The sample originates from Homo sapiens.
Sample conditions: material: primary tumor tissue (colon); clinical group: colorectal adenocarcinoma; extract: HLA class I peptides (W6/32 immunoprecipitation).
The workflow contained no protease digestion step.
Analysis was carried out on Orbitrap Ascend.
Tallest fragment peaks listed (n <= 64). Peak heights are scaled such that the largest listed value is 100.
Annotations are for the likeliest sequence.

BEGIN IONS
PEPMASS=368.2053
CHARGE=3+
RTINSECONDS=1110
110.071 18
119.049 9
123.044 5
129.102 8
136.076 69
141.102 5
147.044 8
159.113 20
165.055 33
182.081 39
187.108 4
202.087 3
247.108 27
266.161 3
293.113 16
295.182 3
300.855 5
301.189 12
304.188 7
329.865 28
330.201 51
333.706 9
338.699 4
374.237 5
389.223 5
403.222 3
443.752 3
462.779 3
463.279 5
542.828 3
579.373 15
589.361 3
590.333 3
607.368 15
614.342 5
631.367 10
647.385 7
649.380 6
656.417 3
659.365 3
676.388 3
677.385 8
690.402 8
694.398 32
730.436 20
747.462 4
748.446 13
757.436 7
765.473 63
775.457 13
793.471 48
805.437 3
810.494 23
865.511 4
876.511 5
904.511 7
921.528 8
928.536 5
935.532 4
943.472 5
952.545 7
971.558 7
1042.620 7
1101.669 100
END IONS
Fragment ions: 182.081 = y1+; 266.161 = b2+; 607.368 = b5+; 304.188 = b5++; 694.398 = b6+; 793.471 = b7+; 921.528 = b8+; 293.113 = y2-NH3+; 589.361 = b5-H2O+; 295.182 = b5-H2O++; 676.388 = b6-H2O+; 338.699 = b6-H2O++; 775.457 = b7-H2O+; 579.373 = a5+; 765.473 = a7+; 110.071 = imm. H; 136.076 = imm. Y
Possible sequences:
1) HKKNVSVQY (prob. 99%)
Chemical formula: C49H79N15O14 | Calculated mass: 1101.5931 Da | Error: +0.9 ppm | Explained intensity: 41% | Backbone bonds with an ion: 5 of 8